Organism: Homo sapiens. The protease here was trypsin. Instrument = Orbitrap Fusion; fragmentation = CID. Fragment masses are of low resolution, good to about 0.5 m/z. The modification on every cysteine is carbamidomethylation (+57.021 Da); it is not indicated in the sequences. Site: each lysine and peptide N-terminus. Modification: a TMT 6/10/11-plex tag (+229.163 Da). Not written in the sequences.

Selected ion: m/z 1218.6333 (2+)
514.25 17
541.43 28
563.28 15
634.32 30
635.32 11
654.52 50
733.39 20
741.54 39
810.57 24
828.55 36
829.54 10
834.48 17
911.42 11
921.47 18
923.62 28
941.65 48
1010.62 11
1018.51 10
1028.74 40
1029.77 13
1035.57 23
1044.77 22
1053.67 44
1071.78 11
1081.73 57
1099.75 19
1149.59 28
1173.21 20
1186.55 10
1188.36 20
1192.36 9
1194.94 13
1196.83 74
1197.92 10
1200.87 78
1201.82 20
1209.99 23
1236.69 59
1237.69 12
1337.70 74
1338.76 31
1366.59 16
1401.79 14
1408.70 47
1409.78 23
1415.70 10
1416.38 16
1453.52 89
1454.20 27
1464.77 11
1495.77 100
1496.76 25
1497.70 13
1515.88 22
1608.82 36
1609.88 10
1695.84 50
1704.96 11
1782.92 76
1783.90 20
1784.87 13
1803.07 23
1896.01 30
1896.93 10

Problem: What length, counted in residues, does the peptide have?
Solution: Its length is 21 residues.

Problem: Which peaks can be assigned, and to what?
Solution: 541.43 b3 | 563.28 y4 | 634.32 y5 | 635.32 y5 iso1 | 654.52 b4 | 733.39 y6 | 741.54 b5 | 810.57 b6-H2O | 828.55 b6 | 829.54 b6 iso1 | 834.48 y7 | 921.47 y8 | 923.62 b7-H2O | 941.65 b7 | 1010.62 b8-H2O | 1018.51 y9-NH3 | 1028.74 b8 | 1029.77 b8 iso1 | 1035.57 y9 | 1044.77 y20-H2O 2+ | 1053.67 y20 2+ | 1071.78 a9 | 1081.73 b9-H2O | 1099.75 b9 | 1149.59 y10 | 1200.87 b10 | 1201.82 b10 iso1 | 1209.99 precursor-H2O 2+ | 1236.69 y11 | 1237.69 y11 iso1 | 1337.70 y12 | 1338.76 y12 iso1 | 1401.79 b12 | 1408.70 y13 | 1409.78 y13 iso1 | 1495.77 y14 | 1496.76 y14 iso1 | 1515.88 b13 | 1608.82 y15 | 1609.88 y15 iso1 | 1695.84 y16 | 1782.92 y17 | 1783.90 y17 iso1 | 1803.07 b16 | 1896.01 y18 | 1896.93 y18 iso1

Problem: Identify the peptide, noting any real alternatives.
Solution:
* TPLLSSLSATSNNSTVACIDR	confident

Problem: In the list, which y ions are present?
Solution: y4, y5, y6, y7, y8, y9, y10, y11, y12, y13, y14, y15, y16, y17, y18 and y20.

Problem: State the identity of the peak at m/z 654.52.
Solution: m/z 654.52 corresponds to b4, i.e. the first 4 residues (TPLL), charge 1+.